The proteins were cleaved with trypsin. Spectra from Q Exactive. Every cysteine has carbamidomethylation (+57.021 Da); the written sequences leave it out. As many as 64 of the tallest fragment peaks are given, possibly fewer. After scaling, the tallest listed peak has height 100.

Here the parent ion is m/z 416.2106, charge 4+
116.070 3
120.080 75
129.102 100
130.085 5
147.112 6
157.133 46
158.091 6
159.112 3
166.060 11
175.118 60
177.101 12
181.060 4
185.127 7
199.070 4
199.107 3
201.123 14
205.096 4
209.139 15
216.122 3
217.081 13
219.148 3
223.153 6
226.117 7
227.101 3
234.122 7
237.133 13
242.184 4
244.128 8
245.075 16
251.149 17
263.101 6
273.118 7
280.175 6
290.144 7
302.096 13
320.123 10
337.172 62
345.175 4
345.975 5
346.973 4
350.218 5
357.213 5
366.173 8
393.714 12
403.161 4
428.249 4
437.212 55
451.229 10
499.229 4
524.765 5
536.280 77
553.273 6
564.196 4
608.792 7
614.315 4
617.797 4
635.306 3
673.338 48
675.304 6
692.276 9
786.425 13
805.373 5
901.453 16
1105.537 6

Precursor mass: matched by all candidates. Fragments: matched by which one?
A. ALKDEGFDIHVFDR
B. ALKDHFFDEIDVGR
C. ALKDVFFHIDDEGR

A
Totals of matched b and y ions: 18 for A, 6 for B and 5 for C.

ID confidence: almost certain
Peaks accounted for:
mz,ion
120.080,imm. F
157.133,a2
158.091,y1-NH3
175.118,y1
177.101,internal-GF-CO
185.127,b2
205.096,internal-GF
209.139,internal-HV-CO
217.081,internal-DE-CO
223.153,internal-IH-CO
237.133,internal-HV
242.184,internal-LK
244.128,internal-KD
245.075,internal-DE
251.149,internal-IH
263.101,internal-FD
273.118,y2-NH3
290.144,y2
302.096,internal-DEG
320.123,internal-GFD
337.172,y5²⁺
350.218,internal-IHV
357.213,internal-LKD
366.173,internal-DIH
393.714,y6²⁺
428.249,b4
437.212,y3
451.229,y7²⁺
499.229,internal-HVFD
524.765,y8²⁺
536.280,y4
553.273,y9²⁺
608.792,y10-H2O²⁺
614.315,b6
617.797,y10²⁺
673.338,y5
675.304,y11²⁺
786.425,y6
901.453,y7
1105.537,y9